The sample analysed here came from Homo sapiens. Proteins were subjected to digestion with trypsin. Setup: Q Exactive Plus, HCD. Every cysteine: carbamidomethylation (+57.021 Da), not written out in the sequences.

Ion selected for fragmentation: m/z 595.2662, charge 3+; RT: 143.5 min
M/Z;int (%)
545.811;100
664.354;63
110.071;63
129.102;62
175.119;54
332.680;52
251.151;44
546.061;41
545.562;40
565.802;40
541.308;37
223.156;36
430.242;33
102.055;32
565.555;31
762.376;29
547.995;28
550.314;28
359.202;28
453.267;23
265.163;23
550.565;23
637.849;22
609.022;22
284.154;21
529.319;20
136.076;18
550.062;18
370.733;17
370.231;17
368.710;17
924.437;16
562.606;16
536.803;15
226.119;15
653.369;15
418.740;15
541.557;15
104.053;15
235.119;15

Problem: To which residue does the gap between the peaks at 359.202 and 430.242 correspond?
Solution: The gap is 71.040, which matches alanine (A), residue mass 71.037.

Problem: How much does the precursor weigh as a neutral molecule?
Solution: First m/z − 1.00728, then × 3: 1782.777 Da.

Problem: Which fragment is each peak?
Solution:
E immonium 102.055
M immonium 104.053
H immonium 110.071
y1 175.119
a2 223.156
b2 251.151
y5++ 284.154
y6++ 332.680
y3 359.202
y4 430.242
prec-H3PO4+++ 562.606
y6 664.354
b7-H3PO4 762.376
y8 924.437

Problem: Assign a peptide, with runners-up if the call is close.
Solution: HLLDDS(+79.97)VMEPHAPSR
Estimated confidence: very high, 99%

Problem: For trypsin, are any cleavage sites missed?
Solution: Zero missed sites.

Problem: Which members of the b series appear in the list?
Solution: b2.

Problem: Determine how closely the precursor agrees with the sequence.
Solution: theoretical_mz=595.2660; error=+0.4 ppm.

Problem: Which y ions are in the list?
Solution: y1, y3, y4, y5, y6 and y8.